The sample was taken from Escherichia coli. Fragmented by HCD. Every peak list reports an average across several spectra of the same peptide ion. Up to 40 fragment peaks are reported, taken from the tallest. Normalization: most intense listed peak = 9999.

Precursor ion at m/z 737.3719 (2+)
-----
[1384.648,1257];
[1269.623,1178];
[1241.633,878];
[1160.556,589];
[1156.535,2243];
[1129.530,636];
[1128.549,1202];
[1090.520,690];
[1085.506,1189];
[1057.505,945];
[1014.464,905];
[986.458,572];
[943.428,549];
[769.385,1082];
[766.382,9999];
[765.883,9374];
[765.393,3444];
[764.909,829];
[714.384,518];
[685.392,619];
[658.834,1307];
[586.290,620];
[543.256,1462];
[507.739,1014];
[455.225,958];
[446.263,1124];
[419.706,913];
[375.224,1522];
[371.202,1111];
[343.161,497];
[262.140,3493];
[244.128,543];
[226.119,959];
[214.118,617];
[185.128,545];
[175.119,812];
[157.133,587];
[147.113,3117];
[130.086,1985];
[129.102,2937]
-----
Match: VDRPTAEC[Methyl]AAALDK
Certainty: 0.90
Not ruled out: none
Explained intensity: 28%; Taxon: Escherichia coli; Residues whose order the peaks leave open: V1-R3, P4-E7, C8-A10
Identified fragments:
- y1-H2O, 129.10
- y1-NH3, 130.09
- y1, 147.11
- int AAA, 214.12
- y2-H2O, 244.13
- y2, 262.14
- b3, 371.20
- y3, 375.22
- y4, 446.26
- b7, 769.39
- y12-H2O, 1241.63